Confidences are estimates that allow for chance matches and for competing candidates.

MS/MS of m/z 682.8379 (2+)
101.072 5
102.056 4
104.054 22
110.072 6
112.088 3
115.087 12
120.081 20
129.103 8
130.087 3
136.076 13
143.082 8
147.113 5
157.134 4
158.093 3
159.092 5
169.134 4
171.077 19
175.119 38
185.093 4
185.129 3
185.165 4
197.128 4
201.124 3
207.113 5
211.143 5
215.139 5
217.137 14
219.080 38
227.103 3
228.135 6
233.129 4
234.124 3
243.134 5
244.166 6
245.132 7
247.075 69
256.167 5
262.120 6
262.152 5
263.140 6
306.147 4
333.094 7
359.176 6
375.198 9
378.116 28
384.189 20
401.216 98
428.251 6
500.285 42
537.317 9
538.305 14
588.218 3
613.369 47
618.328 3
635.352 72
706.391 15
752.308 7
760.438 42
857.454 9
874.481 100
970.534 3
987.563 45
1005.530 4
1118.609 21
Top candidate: DMMLNFLVPER (confident)
Modified residues: none
Theoretical neutral mass: 1363.6628 Da
Mass error: -1.2 ppm
Share of listed intensity explained: 71%
Cleavages seen: 8 of 10
Observed mass: 1363.661 Da
Fragment assignments:
imm. E	102.06
imm. M	104.05
imm. R-17	112.09
imm. F	120.08
y_1-17	158.09
int(VP-28)	169.13
y_1	175.12
int(VP)	197.13
int(ML-28)	217.14
a_2	219.08
int(PE)	227.10
int(LN)	228.14
int(NF-28)	234.12
int(ML)	245.13
b_2	247.08
int(NF)	262.12
int(MLN)	359.18
b_3	378.12
y_3-17	384.19
y_3	401.22
y_4	500.29
b_5-17	588.22
y_5	613.37
b_6	752.31
y_6	760.44
y_7-17	857.45
y_7	874.48
y_8-17	970.53
y_8	987.56
y_9	1118.61

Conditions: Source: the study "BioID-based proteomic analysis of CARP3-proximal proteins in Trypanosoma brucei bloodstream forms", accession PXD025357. The specimen is from Trypanosoma brucei. Conditions of this sample: material: cells; time: bloodstream form. Peptides were produced with trypsin as the protease. Acquisition instrument: Q Exactive. Processing: isotope clusters collapsed and converted to charge 1; other peaks left as measured.